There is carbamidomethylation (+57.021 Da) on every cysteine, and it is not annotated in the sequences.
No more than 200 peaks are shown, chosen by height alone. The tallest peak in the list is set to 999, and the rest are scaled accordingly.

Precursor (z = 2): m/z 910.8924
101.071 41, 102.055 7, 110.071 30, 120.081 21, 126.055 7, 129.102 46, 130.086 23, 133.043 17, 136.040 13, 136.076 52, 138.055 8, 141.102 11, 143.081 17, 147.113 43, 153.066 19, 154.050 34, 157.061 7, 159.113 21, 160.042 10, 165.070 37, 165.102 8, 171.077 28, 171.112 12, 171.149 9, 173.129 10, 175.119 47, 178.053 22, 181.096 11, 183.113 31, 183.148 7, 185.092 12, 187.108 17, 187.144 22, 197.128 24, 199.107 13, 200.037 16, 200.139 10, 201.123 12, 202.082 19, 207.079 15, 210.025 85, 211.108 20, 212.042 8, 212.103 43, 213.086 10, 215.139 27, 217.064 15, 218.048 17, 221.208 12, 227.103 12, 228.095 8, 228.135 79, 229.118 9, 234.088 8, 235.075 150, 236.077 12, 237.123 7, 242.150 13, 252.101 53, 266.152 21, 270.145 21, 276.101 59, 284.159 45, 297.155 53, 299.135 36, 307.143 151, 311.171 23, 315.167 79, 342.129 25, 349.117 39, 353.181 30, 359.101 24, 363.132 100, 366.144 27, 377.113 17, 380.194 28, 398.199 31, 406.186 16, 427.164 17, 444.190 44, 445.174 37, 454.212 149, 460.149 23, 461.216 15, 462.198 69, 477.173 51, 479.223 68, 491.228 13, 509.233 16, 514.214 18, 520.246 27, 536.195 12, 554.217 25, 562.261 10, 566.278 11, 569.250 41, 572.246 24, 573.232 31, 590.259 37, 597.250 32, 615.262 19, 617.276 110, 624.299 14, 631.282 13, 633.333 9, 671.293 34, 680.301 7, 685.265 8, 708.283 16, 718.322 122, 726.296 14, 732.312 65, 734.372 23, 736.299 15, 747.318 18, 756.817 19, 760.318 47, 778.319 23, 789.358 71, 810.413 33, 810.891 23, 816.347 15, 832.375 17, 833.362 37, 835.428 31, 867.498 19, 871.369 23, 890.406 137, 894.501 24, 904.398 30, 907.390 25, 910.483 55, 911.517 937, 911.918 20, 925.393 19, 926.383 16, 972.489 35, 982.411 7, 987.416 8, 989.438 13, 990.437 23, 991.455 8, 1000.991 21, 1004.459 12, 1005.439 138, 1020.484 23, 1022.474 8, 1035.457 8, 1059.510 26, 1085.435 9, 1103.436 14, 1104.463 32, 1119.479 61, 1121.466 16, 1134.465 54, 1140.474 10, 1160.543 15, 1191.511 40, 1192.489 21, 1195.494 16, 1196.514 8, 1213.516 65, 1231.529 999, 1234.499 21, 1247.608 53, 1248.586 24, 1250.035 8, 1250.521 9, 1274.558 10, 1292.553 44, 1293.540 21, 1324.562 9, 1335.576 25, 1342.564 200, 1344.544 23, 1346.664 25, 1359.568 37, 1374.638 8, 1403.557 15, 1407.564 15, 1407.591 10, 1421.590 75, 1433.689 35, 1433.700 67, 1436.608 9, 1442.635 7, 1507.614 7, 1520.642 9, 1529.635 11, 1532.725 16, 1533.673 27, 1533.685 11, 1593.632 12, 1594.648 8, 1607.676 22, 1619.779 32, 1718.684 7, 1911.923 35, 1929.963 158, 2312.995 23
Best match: INSM[+15.9949]QPEDTATYFCK (99%)
PTMs: oxidation on M4
Chemical formula: C77H117N19O28S2
Explained intensity: 45%
Bond coverage: 13 of 14
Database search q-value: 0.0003
Protein: Immunoglobulin kappa chain variable 12-38 (Igkv12-38, A0A0G2JEI7)
Location: 95-109
Organism: Mus musculus
Matched peaks:
147.113	y1
307.143	y2
454.212	y3
617.276	y4
718.322	y5
789.358	y6
890.406	y7
1005.439	y8
1134.465	y9
1231.529	y10
680.301	y11++
228.135	b2
315.167	b3
462.198	b4
590.259	b5
816.347	b7
129.102	y1-H2O
130.086	y1-NH3
987.416	y8-H2O
1213.516	y10-H2O
1342.564	y11-NH3
671.293	y11-H2O++
211.108	b2-NH3
297.155	b3-H2O
444.190	b4-H2O
445.174	b4-NH3
572.246	b5-H2O
573.232	b5-NH3
200.139	a2
199.107	int PE-CO
202.082	int NS
207.079	int SM[+15.9949]-CO
217.064	int SM[+15.9949]-H2O
227.103	int PE
235.075	int SM[+15.9949]
276.101	int M[+15.9949]Q
342.129	int PED
349.117	int NSM[+15.9949]
363.132	int SM[+15.9949]Q
477.173	int NSM[+15.9949]Q
514.214	int PEDTA
615.262	int PEDTAT
101.071	imm(Q)
102.055	imm(E)
120.081	imm(F)
133.043	imm(C(cam))
136.076	imm(Y)
236.077	int SM[+15.9949] isotope

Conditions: Material from Mus musculus was analysed. Experimental condition: material: testis; genotype: wild type; treatment: anti-DNALI1 immunoprecipitation; extract: anti-DNALI1 immunoprecipitate; method: Orbitrap Fusion HCD DDA. Proteolysis was carried out with trypsin. Where isotope peaks gave a fragment's charge, it was converted to its singly charged m/z.